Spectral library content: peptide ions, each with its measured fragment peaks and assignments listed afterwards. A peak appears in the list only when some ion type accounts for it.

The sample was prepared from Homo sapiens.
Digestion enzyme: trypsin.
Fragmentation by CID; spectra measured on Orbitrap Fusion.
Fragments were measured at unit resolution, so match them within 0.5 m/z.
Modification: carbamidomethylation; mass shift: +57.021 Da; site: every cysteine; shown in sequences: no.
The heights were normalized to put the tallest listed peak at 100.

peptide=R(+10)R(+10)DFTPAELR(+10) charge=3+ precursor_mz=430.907
185.14 3 y1
224.59 11 b3++
298.22 28 y2
421.97 100 y7++
497.28 48 b8++
562.94 3 y9++
843.35 4 y7
Posterior probability: 0.99

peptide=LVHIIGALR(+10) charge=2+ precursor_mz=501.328
332.14 2 b3-H2O
350.17 17 b3
395.33 100 y7++
426.26 14 y4
463.24 16 b4
464.27 2 b4 13C
492.44 10 parent-H2O++
539.29 25 y5
540.24 4 y5 13C
576.34 9 b5
577.34 2 b5 13C
652.40 21 y6
653.38 3 y6 13C
789.43 8 y7
790.46 2 y7 13C
Posterior probability: 0.99